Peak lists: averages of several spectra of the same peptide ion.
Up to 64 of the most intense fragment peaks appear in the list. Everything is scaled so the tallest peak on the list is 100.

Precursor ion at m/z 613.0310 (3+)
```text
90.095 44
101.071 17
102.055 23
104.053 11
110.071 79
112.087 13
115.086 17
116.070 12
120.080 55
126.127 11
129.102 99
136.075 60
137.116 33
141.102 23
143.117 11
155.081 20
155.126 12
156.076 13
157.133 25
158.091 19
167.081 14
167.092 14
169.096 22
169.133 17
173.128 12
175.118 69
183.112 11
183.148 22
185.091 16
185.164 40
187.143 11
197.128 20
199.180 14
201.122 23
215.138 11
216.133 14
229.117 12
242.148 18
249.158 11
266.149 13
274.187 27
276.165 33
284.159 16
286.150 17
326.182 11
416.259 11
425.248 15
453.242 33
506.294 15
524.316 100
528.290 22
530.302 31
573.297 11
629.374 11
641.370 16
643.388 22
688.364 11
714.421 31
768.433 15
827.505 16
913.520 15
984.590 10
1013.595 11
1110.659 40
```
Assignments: 175.12 is y1, 416.26 is y3, 530.30 is y4, 643.39 is y5, 714.42 is y6, 827.51 is y7, 1013.60 is y9, 1110.66 is y10, 276.17 is b2, 158.09 is y1-NH3, 286.15 is y2-NH3, 573.30 is b5-H2O, 266.15 is internal-PSV-H2O, 284.16 is internal-PSV, 101.07 is Q immonium, 112.09 is R-NH3 immonium, 120.08 is F immonium
Possible sequences:
1) KFLDSK[Label:13C(6)15N(2)]PSVLALNIQR: 99%
Matched intensity: 28%
Cleavages seen: 9 of 15
Order not shown by the fragments: K1-F2, L3-K6, S8-V9, I14-Q15

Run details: Source species: Escherichia coli. For these spectra the fragmentation method was HCD.